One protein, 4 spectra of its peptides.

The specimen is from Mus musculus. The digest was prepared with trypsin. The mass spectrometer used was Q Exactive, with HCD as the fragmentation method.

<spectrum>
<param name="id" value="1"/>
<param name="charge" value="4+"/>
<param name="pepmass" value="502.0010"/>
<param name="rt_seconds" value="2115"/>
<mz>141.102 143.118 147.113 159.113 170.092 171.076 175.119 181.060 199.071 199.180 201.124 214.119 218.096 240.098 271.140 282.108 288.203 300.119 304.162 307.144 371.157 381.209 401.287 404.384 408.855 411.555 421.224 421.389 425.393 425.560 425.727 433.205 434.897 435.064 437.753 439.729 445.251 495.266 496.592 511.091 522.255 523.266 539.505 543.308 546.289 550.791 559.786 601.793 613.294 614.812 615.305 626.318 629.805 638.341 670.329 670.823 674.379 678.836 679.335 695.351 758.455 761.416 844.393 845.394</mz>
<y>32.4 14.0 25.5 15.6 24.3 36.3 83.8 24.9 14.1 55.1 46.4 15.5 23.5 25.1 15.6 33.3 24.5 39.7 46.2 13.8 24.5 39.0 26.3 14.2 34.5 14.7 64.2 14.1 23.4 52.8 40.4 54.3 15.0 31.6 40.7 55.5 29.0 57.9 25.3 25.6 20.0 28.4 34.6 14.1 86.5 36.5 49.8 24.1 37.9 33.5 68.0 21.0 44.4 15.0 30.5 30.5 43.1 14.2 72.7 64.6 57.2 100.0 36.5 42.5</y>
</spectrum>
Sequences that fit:
1. ESTAK(+114.04)QQEDISKLEER	0.99
Peak assignments: y1 = 175.119, b2-H2O = 199.071, internal-IS = 201.124, b3-H2O = 300.119, y2 = 304.162, b4-H2O = 371.157, y6 2+ = 381.209, y3 = 433.205, y7 2+ = 437.753, y8 2+ = 495.266, y4 = 546.289, y9 2+ = 559.786, b5-H2O = 613.294, y10-H2O 2+ = 614.812, y10-NH3 2+ = 615.305, y5 = 674.379, y11-H2O 2+ = 678.836, y11-NH3 2+ = 679.335, y6 = 761.416

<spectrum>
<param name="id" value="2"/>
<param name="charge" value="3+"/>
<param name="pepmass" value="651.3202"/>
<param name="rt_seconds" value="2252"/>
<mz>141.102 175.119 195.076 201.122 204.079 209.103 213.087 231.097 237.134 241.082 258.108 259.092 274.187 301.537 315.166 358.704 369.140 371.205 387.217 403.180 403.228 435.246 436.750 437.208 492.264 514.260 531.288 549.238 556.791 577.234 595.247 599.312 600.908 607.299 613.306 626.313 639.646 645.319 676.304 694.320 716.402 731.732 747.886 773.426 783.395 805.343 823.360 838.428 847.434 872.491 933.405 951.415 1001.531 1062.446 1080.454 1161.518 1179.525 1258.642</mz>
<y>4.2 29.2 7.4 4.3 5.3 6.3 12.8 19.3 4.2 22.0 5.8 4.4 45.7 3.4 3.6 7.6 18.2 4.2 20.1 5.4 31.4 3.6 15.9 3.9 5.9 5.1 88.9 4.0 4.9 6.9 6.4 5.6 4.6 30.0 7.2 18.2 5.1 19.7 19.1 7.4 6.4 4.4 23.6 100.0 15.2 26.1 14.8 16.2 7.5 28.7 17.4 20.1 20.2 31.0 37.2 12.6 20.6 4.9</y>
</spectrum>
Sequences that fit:
1. EEQAHVEQEVK(+114.04)QEVR	0.99
Peak assignments: y1 = 175.119, internal-AH = 209.103, a2 = 231.097, internal-HV = 237.134, b2-H2O = 241.082, internal-EQ = 258.108, b2 = 259.092, y2 = 274.187, b3-H2O = 369.140, internal-K(+114.04)Q = 371.205, y5 2+ = 387.217, b7-H2O 2+ = 403.180, y3 = 403.228, y6 2+ = 436.750, y7-H2O 2+ = 492.264, y4-NH3 = 514.260, y4 = 531.288, y8-NH3 2+ = 556.791, b5-H2O = 577.234, b5 = 595.247, internal-QEVK(+114.04) = 599.312, parent-H2O 3+ = 645.319, b6-H2O = 676.304, b6 = 694.320, y11 2+ = 747.886, y5 = 773.426, b7-H2O = 805.343, b7 = 823.360, y13-H2O 2+ = 838.428, y13 2+ = 847.434, y6 = 872.491, b8-H2O = 933.405, b8 = 951.415, y7 = 1001.531, b9-H2O = 1062.446, b9 = 1080.454, b10-H2O = 1161.518, b10 = 1179.525, y9 = 1258.642

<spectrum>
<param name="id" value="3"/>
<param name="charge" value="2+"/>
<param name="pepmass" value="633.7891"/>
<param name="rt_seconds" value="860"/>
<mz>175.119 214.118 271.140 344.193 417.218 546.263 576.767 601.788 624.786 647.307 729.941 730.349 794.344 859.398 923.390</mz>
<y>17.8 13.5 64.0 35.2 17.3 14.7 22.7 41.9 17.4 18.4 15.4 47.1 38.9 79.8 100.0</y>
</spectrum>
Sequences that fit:
1. TK(+114.04)EM(+15.99)TENQR	0.99
Peak assignments: y1 = 175.119, b2 = 344.193, y3 = 417.218, y4 = 546.263, parent-CH4SO 2+ = 601.788, parent-H2O 2+ = 624.786, y5 = 647.307, y6-CH4SO = 730.349, y6 = 794.344, y7 = 923.390

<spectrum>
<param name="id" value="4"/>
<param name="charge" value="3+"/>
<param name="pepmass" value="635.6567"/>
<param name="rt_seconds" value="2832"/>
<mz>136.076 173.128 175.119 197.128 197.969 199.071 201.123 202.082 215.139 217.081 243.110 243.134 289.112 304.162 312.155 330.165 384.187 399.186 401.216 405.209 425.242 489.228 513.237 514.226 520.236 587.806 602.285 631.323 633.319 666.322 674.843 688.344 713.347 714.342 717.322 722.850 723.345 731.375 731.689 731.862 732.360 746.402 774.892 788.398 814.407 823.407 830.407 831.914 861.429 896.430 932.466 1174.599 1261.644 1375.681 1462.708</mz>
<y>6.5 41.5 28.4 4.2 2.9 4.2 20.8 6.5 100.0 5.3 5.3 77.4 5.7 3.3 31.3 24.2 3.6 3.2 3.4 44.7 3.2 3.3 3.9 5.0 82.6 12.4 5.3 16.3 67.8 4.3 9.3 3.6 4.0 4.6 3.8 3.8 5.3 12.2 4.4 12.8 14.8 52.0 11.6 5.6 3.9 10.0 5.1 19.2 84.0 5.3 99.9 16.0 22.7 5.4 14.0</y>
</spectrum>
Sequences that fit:
1. IESISNSK(+114.04)ADLIDTER	0.99
Peak assignments: internal-SI-CO = 173.128, y1 = 175.119, internal-ES-H2O = 199.071, internal-SI = 201.123, internal-SN = 202.082, a2 = 215.139, internal-ES = 217.081, b2 = 243.134, internal-SNS = 289.112, y2 = 304.162, b3-H2O = 312.155, b3 = 330.165, internal-SK(+114.04)A = 401.216, y3 = 405.209, b4-H2O = 425.242, y4 = 520.236, y9 2+ = 587.806, y10 2+ = 631.323, y5 = 633.319, y11 2+ = 688.344, b7-H2O = 713.347, y12-H2O 2+ = 722.850, y12-NH3 2+ = 723.345, y12 2+ = 731.862, y12 2+ 13C = 732.360, y6 = 746.402, y13 2+ = 788.398, y14-NH3 2+ = 823.407, y14 2+ = 831.914, y7 = 861.429, y15 2+ = 896.430, y8 = 932.466, y9 = 1174.599, y10 = 1261.644, y11 = 1375.681, y12 = 1462.708

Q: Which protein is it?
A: Macrophage scavenger receptor types I and II (Msr1, P30204).

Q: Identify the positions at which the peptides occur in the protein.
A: TKEMTENQR (2-10), IESISNSKADLIDTER (129-144), ESTAKQQEDISKLEER (207-222), EEQAHVEQEVKQEVR (235-249).

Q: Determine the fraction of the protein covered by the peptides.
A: 56/458 residues (12%).